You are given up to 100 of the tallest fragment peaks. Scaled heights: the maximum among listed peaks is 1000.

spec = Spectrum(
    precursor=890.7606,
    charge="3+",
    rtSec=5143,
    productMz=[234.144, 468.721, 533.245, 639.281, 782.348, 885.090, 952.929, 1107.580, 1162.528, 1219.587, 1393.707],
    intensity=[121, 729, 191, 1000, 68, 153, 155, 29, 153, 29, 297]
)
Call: RRGHNEADEPN[Deamidated]GTQPLMYQQISK
Estimated probability: 0.90
Next best: none close
PTMs: deamidation on N11; Formula: C111H176N36O39S; Theoretical neutral mass: 2669.2616 Da; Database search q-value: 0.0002; Protein match: 2-oxoglutarate dehydrogenase E1 component (sucA, Q88FA9); Taxon: Pseudomonas putida; Neutral mass: 2669.260 Da
Matched peaks:
y2 234.144
b8^2 468.721
b9^2 533.245
b11^2 639.281
b14^2 782.348
precursor-NH3^3 885.090
b17^2 952.929
y9 1107.580
b10 1162.528
y12 1393.707

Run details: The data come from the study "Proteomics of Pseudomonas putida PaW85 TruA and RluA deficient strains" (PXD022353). In terms of species, the sample is from Pseudomonas putida KT2440. Sample details: strain: PaW85 (KT2440 isogenic); material: whole cells; genotype: truA deletion; medium: M9 glucose + casamino acids; time: mid-log phase. Peptides were produced with trypsin as the protease. Spectrometer: LTQ Orbitrap XL.